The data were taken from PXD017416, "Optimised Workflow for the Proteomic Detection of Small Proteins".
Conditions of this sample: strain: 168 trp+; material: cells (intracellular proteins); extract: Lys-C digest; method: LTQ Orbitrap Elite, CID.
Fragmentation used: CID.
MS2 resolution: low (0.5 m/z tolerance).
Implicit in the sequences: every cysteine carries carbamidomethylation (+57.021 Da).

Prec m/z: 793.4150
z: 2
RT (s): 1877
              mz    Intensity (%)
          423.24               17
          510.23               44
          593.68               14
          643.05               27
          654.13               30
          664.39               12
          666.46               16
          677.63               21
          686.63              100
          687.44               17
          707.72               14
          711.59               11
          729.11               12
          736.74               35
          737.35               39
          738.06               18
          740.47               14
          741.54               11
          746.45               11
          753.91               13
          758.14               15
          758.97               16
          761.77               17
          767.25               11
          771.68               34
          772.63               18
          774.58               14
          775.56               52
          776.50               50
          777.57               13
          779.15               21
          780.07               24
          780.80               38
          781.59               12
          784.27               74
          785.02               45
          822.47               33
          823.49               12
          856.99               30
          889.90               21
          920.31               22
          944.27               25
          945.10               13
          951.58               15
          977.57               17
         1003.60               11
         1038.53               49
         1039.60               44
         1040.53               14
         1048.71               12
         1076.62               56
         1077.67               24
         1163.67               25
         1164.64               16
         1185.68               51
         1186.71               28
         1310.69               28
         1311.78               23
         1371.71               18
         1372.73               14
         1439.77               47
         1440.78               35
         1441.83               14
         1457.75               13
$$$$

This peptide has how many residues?
14 residues long.

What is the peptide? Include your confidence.
1. ITSVFSERGVSFEK (confident)

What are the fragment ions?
[(423.24, "y3"), (510.23, "y4"), (666.46, "y6"), (822.47, "y7"), (951.58, "y8"), (1038.53, "y9"), (1185.68, "y10"), (643.05, "y11(2+)"), (1371.71, "y12"), (686.63, "y12(2+)"), (737.35, "y13(2+)"), (977.57, "b9"), (1076.62, "b10"), (1163.67, "b11"), (1310.69, "b12"), (1439.77, "b13"), (746.45, "b7-H2O"), (784.27, "prec-H2O(2+)"), (823.49, "y7+i"), (1077.67, "b10+i"), (1164.64, "b11+i"), (1186.71, "y10+i"), (1311.78, "b12+i"), (1372.73, "y12+i"), (1440.78, "b13+i")]

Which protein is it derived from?
Homoserine dehydrogenase (hom, P19582), residues 365 to 378.